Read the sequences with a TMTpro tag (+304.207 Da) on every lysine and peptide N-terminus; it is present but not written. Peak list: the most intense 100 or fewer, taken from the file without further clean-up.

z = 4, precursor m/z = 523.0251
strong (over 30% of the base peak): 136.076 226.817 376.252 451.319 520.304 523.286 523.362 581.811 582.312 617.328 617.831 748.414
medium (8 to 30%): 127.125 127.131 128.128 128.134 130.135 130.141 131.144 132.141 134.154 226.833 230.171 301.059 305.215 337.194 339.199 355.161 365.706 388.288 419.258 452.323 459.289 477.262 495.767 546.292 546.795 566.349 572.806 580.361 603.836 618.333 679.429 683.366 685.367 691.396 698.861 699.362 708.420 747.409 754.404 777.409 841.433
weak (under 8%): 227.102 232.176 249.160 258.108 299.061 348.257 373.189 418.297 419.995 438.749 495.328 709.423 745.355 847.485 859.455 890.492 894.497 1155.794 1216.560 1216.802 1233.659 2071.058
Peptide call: NTYASPEQWQEK, probability 99%
PTMs: only the fixed ones | Calculated monoisotopic mass: 2088.0773 Da | Matched intensity: 35% | Bond coverage: 9 of 11 | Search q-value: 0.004 | Precursor neutral mass: 2088.071 Da | Residues whose order the peaks leave open: P6-Q8
Peak identities: reporter ion at 127.125, reporter ion at 127.131, reporter ion at 128.128, reporter ion at 128.134, reporter ion at 130.135, reporter ion at 130.141, reporter ion at 131.144, reporter ion at 132.141, reporter ion at 134.154, Y immonium at 136.076, cleaved tag at 305.215, internal-PEQ at 355.161, b1 at 419.258, y4-H2O^2+ at 438.749, y1 at 451.319, y1 isotope at 452.323, b2 at 520.304, y2 at 580.361, b3 at 683.366, y3-NH3 at 691.396, y3 at 708.420, y3 isotope at 709.423, b4 at 754.404, b5 at 841.433, y4 at 894.497

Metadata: Protein cleavage by trypsin. Run on Orbitrap Fusion Lumos.